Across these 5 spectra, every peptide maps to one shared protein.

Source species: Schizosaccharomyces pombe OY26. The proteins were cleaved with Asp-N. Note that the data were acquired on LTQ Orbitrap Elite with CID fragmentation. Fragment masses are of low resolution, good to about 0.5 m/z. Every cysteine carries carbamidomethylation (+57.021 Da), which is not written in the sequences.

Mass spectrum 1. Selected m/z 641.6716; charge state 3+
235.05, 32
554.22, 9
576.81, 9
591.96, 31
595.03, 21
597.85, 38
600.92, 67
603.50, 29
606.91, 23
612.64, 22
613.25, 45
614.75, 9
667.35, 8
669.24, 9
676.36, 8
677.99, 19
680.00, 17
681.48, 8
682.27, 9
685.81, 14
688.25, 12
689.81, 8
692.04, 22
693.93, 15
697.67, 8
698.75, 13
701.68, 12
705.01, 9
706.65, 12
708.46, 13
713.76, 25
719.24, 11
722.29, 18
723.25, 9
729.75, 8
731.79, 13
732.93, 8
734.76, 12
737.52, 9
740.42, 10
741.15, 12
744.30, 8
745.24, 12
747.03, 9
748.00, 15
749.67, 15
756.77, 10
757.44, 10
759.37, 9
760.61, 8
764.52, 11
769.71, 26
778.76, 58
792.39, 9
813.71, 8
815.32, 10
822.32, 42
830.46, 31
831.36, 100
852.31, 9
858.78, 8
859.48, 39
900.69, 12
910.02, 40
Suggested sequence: DFYQKLGFKKVASFGTS
Match confidence: 99%
Close rivals: -
Identified fragments: y(15) 2+ (831.36), a(2) (235.05), b(14) 2+ (830.46), b(11) 2+ (677.99), y(14) 2+ (749.67), b(4) (554.22), b(7) (852.31), b(5) (682.27)

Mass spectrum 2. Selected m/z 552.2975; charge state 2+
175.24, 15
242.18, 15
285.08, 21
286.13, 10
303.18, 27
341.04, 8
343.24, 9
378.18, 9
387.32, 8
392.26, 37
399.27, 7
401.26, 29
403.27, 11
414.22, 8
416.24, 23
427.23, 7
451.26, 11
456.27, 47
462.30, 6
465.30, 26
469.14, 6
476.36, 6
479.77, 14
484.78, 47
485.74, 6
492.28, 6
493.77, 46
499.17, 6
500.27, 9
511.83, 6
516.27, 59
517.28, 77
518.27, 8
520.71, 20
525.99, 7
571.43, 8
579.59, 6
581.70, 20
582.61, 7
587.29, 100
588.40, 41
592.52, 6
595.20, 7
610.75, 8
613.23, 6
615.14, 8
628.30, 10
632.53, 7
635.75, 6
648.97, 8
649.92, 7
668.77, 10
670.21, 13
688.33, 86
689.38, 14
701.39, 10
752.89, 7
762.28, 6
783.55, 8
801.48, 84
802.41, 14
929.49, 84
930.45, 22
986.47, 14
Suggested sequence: DRMLATLQGV
Match confidence: 99%
Close rivals: -
Identified fragments: b(5) (587.29), b(6) (688.33), b(7) (801.48), b(8) (929.49), y(5) (517.28), b(4) (516.27), b(9) 2+ (493.77), b(7) 2+ (401.26), y(3) (303.18), b(8) 2+ (465.30), y(4) (416.24), b(8) 13C (930.45), y(2) (175.24), b(7) 13C (802.41), b(9) (986.47), b(6) 13C (689.38), b(3) (403.27), y(7) (701.39), y(5)-NH3 (500.27), y(5) 13C (518.27), b(7)-H2O (783.55), y(4)-NH3 (399.27)

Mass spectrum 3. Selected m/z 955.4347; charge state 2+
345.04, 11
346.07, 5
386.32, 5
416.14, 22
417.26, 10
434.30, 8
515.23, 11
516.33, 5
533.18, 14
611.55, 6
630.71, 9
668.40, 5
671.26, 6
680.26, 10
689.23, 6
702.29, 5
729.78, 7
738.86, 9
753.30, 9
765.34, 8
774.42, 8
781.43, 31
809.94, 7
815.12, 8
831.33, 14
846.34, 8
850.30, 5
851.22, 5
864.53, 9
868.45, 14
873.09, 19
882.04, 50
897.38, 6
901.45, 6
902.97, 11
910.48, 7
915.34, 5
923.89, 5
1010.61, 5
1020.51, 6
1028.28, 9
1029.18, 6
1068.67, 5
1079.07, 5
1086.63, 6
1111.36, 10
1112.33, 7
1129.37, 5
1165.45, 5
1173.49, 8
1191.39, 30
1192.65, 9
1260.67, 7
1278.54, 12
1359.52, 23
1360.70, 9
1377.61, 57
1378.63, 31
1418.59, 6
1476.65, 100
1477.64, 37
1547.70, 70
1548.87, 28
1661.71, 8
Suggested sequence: SGETVHGISCYSVVANTE
Match confidence: 99%
Close rivals: -
Identified fragments: b(14) (1476.65), b(15) (1547.70), b(13) (1377.61), b(17) 2+ (882.04), b(14) 13C (1477.64), b(8) (781.43), b(13) 13C (1378.63), b(11) (1191.39), b(15) 13C (1548.87), b(13)-H2O (1359.52), y(4)-H2O (416.14), y(5) (533.18), b(16) 2+ (831.33), b(9) (868.45), b(12) (1278.54), y(17)-H2O 2+ (902.97), y(3)-H2O (345.04), y(5)-H2O (515.23), y(10)-H2O (1111.36), a(8) (753.30), b(13)-H2O 13C (1360.70), b(10) (1028.28), y(8)-H2O (864.53), b(14) 2+ (738.86), y(4) (434.30), b(11)-H2O (1173.49), b(16) (1661.71), y(10)-H2O 13C (1112.33), b(12)-H2O (1260.67), b(10) 13C (1029.18), y(13)-H2O (1418.59), y(10) (1129.37), y(7)-NH3 (702.29), b(9)-H2O (850.30), b(10)-H2O (1010.61), b(7) (668.40)

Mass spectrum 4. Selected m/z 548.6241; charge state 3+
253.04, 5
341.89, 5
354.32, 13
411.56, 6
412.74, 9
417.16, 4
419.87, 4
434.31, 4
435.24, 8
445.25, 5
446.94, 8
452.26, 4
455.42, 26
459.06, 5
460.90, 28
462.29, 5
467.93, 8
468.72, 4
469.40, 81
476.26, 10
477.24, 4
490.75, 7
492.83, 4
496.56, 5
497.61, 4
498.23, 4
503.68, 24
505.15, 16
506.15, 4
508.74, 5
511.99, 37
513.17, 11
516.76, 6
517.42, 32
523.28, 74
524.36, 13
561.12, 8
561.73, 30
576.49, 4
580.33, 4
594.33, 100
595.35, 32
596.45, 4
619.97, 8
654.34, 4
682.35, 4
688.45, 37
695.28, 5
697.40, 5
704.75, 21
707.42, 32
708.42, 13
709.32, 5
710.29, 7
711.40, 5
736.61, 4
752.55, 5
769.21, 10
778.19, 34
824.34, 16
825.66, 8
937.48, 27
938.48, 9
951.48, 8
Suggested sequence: DMHNLVNILAGKTFA
Match confidence: 99%
Close rivals: -
Identified fragments: y(6) (594.33), b(8) 2+ (469.40), y(5) (523.28), b(14) 2+ (778.19), y(7) (707.42), y(10) 2+ (517.42), y(6) 13C (595.35), b(10) 2+ (561.73), b(8) (937.48), b(13) 2+ (704.75), b(7) (824.34), y(7) 2+ (354.32), y(5) 13C (524.36), y(7) 13C (708.42), b(8) 13C (938.48), b(7) 2+ (412.74), y(9) 2+ (467.93), b(6) (710.29), b(4) (498.23)

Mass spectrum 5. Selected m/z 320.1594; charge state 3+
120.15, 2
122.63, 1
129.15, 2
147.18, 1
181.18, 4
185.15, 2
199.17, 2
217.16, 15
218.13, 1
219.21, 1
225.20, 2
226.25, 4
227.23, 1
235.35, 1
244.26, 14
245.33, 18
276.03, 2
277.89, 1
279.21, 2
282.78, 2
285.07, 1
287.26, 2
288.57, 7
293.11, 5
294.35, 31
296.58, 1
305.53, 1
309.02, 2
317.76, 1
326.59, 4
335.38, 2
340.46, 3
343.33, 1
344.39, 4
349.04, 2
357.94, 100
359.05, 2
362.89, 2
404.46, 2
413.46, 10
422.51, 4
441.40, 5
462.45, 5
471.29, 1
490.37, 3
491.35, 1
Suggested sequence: DESHFVPK
Match confidence: 99%
Close rivals: -
Identified fragments: y(6) 2+ (357.94), b(2) (245.33), a(2) (217.16), y(2) (244.26), y(7)-H2O 2+ (413.46), y(7) 2+ (422.51), y(4) (490.37), y(1)-H2O (129.15), y(4) 13C (491.35)

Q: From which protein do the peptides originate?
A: ATP-dependent 6-phosphofructokinase (pfk1, O42938).

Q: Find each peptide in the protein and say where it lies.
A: SGETVHGISCYSVVANTE (2-19), DFYQKLGFKKVASFGTS (27-43), DRMLATLQGV (489-498), DESHFVPK (573-580), DMHNLVNILAGKTFA (927-941).

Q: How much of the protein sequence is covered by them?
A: Residue count: 68 covered of 942 total (7%).